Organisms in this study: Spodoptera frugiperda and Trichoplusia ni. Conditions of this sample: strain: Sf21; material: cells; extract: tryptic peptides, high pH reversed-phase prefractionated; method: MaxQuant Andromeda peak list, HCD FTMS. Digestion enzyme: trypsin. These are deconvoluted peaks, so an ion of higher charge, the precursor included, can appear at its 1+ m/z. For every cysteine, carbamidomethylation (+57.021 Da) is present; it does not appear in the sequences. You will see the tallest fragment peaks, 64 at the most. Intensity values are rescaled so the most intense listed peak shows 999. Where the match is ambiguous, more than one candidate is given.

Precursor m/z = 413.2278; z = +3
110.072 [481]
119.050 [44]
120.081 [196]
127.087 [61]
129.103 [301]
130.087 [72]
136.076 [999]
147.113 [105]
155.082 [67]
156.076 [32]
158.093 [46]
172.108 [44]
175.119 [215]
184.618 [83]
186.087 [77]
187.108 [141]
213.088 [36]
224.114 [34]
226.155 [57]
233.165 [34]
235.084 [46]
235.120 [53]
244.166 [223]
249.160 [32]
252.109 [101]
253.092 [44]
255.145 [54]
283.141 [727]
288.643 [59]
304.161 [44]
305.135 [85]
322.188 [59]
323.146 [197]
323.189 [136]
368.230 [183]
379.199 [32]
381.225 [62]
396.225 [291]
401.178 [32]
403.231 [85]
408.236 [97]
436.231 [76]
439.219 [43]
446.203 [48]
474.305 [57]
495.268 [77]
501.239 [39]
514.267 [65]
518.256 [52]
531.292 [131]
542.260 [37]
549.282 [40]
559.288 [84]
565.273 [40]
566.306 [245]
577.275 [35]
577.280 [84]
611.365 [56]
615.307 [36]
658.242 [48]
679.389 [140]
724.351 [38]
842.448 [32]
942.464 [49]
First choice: PGQIYLANHPK - very strong
Molecular formula: C57H88N16O15
Calculated monoisotopic mass: 1236.6615 Da
Mass error: +0.1 ppm
Bonds covered: 9 of 10
Neutral mass: 1236.662 Da
Annotated peaks: 136.076 is imm. Y; 283.141 is b3; 110.072 is imm. H; 129.103 is y1-H2O; 396.225 is b4; 566.306 is y5; 244.166 is y2; 323.146 is internal-ANH; 368.230 is a4; 679.389 is y6; 531.292 is a5; 147.113 is y1; 252.109 is internal-NH; 559.288 is b5; 186.087 is internal-GQ; 495.268 is y4; 436.231 is internal-LANH; 130.087 is y1-NH3; 155.082 is b2; 381.225 is y3; 127.087 is a2; 226.155 is y2-H2O; 255.145 is a3; 235.120 is internal-HP; 158.093 is internal-GQ-CO; 549.282 is y5-NH3; 542.260 is b5-NH3; 224.114 is internal-NH-CO; 842.448 is y7; 379.199 is b4-NH3